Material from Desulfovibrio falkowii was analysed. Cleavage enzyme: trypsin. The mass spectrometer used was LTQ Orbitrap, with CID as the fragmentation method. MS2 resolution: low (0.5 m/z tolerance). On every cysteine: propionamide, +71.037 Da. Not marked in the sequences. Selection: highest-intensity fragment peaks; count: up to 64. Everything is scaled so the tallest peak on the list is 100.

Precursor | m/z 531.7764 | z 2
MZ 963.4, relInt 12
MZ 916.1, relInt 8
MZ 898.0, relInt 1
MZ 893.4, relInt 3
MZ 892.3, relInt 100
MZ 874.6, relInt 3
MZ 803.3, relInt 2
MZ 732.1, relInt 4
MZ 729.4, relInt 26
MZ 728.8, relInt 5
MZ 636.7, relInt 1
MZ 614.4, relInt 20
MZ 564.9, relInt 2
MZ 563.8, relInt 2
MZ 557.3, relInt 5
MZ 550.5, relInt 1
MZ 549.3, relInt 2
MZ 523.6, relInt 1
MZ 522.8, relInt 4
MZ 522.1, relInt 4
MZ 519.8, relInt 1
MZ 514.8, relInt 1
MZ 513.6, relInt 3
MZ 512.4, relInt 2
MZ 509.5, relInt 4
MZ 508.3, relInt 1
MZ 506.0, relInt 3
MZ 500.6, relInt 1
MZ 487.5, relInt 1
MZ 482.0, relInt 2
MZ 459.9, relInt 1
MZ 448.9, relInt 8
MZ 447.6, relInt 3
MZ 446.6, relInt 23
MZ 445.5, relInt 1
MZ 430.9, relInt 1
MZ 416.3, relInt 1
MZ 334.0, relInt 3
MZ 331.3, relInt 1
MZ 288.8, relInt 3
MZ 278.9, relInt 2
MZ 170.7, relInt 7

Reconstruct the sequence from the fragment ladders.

The precursor at m/z 531.7764, charge 2+, has a neutral mass of 1061.538 Da.

y series, C-terminal residue first, counted from water plus a proton (19.018):
y(n) 557.3: +538.3 = a gap of unknown composition
y(n) 614.4: +57.1 = G
y(n) 729.4: +115.0 = D
y(n) 892.3: +162.9 = Y
y(n) 963.4: +71.1 = A
Remainder from the last y ion to MH+: 99.1 = V

Start at 1.007 (a proton) and follow the b series from the N-terminus:
b2 170.7: +169.7 = a gap that could be A + V, or G + L/I
b3 334.0: +163.3 = Y
b4 448.9: +114.9 = D
b5 506.0: +57.1 = G
b7 732.1: +226.1 = a gap that could be E + P, or L/I + L/I
b8 803.3: +71.2 = A
b9 916.1: +112.8 = L/I
Between the last b ion and the whole peptide (MH+ - H2O): 128.4 = K/Q

So far the sequence reads VAYDG<226.1>AL(K/Q), with masses in place of the unread parts. I and L are not distinguished.

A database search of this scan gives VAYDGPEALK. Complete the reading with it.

PE accounts for the 226.1 gap (calc. 226.095).
Peptide mass: 1061.539 Da (calculated).

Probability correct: 99%
Annotation:
b2+: 170.7
b3+: 334.0
y8++: 446.6
b4+: 448.9
y9++: 482.0
b5+: 506.0
p-H2O++: 522.8
y5+: 557.3
y6+: 614.4
y7+: 729.4
b7+: 732.1
b8+: 803.3
y8+: 892.3
y8+ isotope: 893.4
b9+: 916.1
y9+: 963.4